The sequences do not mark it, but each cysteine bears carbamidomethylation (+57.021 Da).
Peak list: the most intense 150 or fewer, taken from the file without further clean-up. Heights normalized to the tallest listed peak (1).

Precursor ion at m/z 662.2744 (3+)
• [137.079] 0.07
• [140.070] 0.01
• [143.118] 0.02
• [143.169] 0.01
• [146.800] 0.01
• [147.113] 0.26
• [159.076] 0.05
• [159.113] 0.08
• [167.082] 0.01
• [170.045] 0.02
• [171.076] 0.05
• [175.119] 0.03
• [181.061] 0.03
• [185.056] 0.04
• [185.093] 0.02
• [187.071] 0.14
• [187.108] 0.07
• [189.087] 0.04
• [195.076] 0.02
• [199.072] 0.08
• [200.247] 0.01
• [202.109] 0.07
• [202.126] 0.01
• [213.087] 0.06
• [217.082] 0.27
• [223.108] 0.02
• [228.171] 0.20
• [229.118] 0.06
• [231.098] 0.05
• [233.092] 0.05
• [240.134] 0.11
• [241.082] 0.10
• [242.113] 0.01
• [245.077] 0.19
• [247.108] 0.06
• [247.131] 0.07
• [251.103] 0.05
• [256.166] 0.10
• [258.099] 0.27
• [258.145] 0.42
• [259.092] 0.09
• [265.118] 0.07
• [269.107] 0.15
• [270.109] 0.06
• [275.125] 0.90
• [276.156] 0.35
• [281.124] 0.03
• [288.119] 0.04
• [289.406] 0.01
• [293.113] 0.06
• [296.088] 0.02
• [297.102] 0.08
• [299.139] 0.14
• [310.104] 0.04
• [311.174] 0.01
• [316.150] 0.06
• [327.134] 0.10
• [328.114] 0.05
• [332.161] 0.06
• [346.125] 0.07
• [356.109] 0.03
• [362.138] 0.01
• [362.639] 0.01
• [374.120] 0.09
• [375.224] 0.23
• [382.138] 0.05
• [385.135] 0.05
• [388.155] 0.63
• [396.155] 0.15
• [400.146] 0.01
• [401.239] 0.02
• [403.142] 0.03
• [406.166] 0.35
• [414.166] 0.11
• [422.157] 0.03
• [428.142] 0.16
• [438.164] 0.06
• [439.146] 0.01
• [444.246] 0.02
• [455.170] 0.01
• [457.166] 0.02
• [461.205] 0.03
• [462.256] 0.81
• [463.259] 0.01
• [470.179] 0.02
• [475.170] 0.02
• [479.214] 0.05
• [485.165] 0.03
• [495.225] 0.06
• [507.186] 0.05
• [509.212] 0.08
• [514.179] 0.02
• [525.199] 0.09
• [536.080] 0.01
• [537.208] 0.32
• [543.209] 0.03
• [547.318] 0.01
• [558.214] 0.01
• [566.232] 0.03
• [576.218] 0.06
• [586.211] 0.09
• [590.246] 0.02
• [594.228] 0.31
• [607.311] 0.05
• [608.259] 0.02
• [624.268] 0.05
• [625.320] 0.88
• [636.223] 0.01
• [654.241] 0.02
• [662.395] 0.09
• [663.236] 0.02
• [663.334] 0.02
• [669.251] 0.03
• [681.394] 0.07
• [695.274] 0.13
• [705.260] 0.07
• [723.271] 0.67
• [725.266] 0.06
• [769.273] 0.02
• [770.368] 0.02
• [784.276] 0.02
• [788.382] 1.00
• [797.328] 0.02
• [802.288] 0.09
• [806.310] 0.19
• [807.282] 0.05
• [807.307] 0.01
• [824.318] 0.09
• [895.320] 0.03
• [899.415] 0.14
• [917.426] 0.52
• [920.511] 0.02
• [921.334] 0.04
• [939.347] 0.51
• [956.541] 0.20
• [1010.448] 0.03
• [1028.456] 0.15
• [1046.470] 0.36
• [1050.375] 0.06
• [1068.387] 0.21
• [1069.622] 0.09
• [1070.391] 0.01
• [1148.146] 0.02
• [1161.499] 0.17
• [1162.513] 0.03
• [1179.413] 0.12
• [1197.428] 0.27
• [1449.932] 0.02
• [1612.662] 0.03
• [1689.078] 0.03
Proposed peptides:
* HHMMGETDEEYYSVEK, 0.99
Modified residues: none
Molecular formula: C84H121N21O31S2
Theoretical neutral mass: 1983.7979 Da
Precursor error: +1.8 ppm
Intensity explained: 80%
Measured neutral mass: 1983.801 Da
Fragment annotation:
- 147.113: y(1)
- 159.076: internal GE-CO
- 159.113: internal SV-CO
- 187.071: internal GE
- 187.108: internal SV
- 189.087: internal TD-CO
- 199.072: internal TD-H2O
- 213.087: internal ET-H2O
- 217.082: internal TD
- 223.108: internal YS-CO
- 229.118: internal VE
- 231.098: internal ET
- 233.092: internal YS-H2O
- 241.082: internal EE-H2O
- 245.077: internal DE
- 247.131: a(2)
- 251.103: internal YS
- 258.145: y(2)-H2O
- 259.092: internal EE
- 265.118: internal EY-CO
- 269.107: b(4)²⁺
- 270.109: internal GET-H2O
- 275.125: b(2)
- 276.156: y(2)
- 288.119: internal GET
- 293.113: internal EY
- 299.139: internal YY-CO
- 316.150: internal SVE
- 327.134: internal YY
- 328.114: internal ETD-H2O
- 346.125: internal ETD
- 356.109: internal DEE-H2O
- 362.138: b(6)²⁺
- 374.120: internal DEE
- 375.224: y(3)
- 388.155: b(3)-H2O
- 396.155: internal YYS-H2O
- 400.146: internal HMM
- 406.166: b(3)
- 414.166: internal YYS
- 422.157: internal EEY
- 444.246: y(4)-H2O
- 457.166: internal HMMG
- 462.256: y(4)
- 463.259: y(4) isotope
- 470.179: b(8)²⁺
- 475.170: internal ETDE
- 479.214: internal YSVE
- 509.212: a(4)
- 537.208: b(4)
- 543.209: internal EYYS
- 566.232: a(5)
- 576.218: b(5)-H2O
- 594.228: b(5)
- 607.311: y(5)-H2O
- 625.320: y(5)
- 695.274: a(6)
- 705.260: b(6)-H2O
- 723.271: b(6)
- 770.368: y(6)-H2O
- 788.382: y(6)
- 806.310: b(7)-H2O
- 807.307: b(7)-H2O isotope
- 824.318: b(7)
- 899.415: y(7)-H2O
- 917.426: y(7)
- 921.334: b(8)-H2O
- 939.347: b(8)
- 1028.456: y(8)-H2O
- 1046.470: y(8)
- 1050.375: b(9)-H2O
- 1068.387: b(9)
- 1161.499: y(9)
- 1179.413: b(10)-H2O
- 1197.428: b(10)

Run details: Sample origin: Schistosoma mansoni. Sample conditions: material: esophageal fragment; time: adult, 45 days after mouse infection. Proteins were cut into peptides with trypsin.